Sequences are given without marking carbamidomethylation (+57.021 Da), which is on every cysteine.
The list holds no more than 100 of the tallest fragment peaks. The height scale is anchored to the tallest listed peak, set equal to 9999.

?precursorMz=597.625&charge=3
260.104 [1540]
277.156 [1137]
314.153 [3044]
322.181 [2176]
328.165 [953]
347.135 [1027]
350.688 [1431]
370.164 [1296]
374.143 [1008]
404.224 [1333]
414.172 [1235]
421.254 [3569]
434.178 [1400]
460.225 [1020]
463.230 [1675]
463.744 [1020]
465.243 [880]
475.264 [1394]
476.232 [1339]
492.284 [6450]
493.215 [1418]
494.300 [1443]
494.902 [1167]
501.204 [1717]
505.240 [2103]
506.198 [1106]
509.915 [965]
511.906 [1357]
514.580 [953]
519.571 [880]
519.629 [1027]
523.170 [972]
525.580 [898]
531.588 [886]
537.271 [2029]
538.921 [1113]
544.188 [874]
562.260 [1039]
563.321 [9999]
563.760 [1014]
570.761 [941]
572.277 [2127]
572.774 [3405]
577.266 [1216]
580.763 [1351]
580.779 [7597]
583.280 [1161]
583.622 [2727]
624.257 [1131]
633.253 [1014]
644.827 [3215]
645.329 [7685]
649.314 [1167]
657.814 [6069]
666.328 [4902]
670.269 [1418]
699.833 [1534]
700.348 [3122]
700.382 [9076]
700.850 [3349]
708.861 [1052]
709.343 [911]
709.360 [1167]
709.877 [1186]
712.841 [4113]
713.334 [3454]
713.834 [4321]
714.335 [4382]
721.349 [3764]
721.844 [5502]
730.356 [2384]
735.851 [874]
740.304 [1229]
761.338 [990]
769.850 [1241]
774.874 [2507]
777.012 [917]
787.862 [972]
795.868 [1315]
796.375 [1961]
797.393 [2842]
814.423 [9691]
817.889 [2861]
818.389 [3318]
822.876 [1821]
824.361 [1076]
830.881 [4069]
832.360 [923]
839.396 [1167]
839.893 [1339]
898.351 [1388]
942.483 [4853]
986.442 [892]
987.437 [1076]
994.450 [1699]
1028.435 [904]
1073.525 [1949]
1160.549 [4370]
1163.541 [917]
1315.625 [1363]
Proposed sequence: LNM(ox)QKSMQNHAAVFR
Certainty: near certain, 99%
PTMs: oxidation on M3; Explained intensity: 39%; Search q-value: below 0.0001
Ion assignments:
322.181 → y2
421.254 → y3
492.284 → y4
563.321 → y5
700.382 → y6
814.423 → y7
942.483 → y8
1073.525 → y9
537.271 → y9++
1160.549 → y10
580.779 → y10++
644.827 → y11++
708.861 → y12++
839.396 → y14++
404.224 → y3-NH3
475.264 → y4-NH3
797.393 → y7-NH3
463.230 → y8-NH3++
572.277 → y10-NH3++
830.881 → y14-NH3++
700.348 → b6-H2O
832.360 → b7-NH3
347.135 → int(SMQ)
709.360 → y12++ 13C
839.893 → y14++ 13C

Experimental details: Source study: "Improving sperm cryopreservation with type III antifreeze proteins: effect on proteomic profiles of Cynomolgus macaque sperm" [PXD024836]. Sample conditions: organism: Macaca fascicularis; material: sperm. Protease used: trypsin. Analysis was carried out on timsTOF Pro.